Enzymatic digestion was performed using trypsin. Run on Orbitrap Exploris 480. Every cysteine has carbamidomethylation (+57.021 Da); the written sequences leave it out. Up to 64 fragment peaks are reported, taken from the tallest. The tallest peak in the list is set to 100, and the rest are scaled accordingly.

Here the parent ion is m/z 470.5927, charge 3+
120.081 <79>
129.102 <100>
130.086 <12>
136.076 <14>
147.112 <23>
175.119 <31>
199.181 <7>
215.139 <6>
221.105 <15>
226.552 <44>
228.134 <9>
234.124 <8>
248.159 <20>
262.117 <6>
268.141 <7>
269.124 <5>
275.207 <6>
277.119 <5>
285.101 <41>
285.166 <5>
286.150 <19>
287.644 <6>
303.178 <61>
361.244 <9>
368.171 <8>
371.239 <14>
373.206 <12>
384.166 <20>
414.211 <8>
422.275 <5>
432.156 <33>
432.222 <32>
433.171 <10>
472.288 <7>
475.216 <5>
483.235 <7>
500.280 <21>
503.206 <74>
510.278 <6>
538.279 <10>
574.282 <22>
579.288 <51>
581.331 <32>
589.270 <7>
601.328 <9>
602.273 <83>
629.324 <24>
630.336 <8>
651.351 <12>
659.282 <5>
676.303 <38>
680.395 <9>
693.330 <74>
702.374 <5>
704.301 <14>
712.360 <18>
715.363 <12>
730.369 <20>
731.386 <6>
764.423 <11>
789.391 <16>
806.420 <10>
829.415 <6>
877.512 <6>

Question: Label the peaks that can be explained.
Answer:
  147.112 y1 +K
  248.159 y2 +T
  361.244 y3 +L
  581.331 y5 +GY
  680.395 y6 +V
  371.239 b3 +RTL
  500.280 b4 +E
  629.324 b5 +E
  730.369 b6 +T
  129.102 y1-H2O
  130.086 y1-NH3
  764.423 y7-NH3
  712.360 b6-H2O
  472.288 a4
  601.328 a5
  702.374 a6
  136.076 imm Y

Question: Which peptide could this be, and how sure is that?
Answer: RTLEETVGYLTK
ID confidence: firm
Probably co-isolated: M(ox)HFAVINFEQR [z=3] - y1 175.119, b2 285.101, y2 303.178, y3 432.222, b4 503.206, y4 579.288, b5 602.273, y5 693.330